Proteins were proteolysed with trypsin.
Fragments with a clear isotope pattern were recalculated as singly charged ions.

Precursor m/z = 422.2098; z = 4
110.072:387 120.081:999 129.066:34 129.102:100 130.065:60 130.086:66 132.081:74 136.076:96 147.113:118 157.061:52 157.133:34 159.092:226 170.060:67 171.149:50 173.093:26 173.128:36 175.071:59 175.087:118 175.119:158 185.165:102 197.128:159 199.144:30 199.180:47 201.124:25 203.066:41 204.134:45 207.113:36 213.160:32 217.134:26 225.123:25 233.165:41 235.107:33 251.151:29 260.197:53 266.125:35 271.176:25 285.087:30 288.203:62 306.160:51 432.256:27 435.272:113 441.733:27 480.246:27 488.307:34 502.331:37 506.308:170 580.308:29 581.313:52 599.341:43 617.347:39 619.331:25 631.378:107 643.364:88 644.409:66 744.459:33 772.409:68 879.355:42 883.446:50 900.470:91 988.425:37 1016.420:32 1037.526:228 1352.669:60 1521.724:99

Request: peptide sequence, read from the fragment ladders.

At charge 4+, a precursor m/z of 422.2098 gives a neutral mass of 1684.810 Da.

y ladder, read from the C-terminal end, beginning with water plus a proton (19.018):
y1 175.119: +156.101 = R
y2 288.203: +113.084 = L/I
y3 435.272: +147.069 = F
y4 506.308: +71.036 = A
y5 643.364: +137.056 = H
y6 772.409: +129.045 = E
y7 900.470: +128.061 = Q
y8 1037.526: +137.056 = H
y ion 1352.669: +315.143 = residues not identified by this step
From the last y ion up to MH+: 333.15 = possibly F + W

So far the sequence reads <gap 333.15><gap 315.143>HQEHAFLR, with masses in place of the unread parts. L is written for L/I.

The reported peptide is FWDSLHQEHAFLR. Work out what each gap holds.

FW weighs 333.148, for the gap of 333.15.
DSL weighs 315.143, for the gap of 315.143.
The peptide's calculated mass is 1684.811 Da.

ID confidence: secure, 99%
Peak assignments: imm H (110.072), imm F (120.081), imm W (159.092), int SL-CO (173.128), int DS-CO (175.071), y1 (175.119), int SL (201.124), int DS (203.066), int LH (251.151), int HQ (266.125), y2-NH3 (271.176), y2 (288.203), a2 (306.160), y3 (435.272), y7-H2O++ (441.733), y4 (506.308), y10++ (619.331), y5 (643.364), y6 (772.409), y7-NH3 (883.446), y7 (900.470), y8 (1037.526), y11 (1352.669), y12-NH3 (1521.724)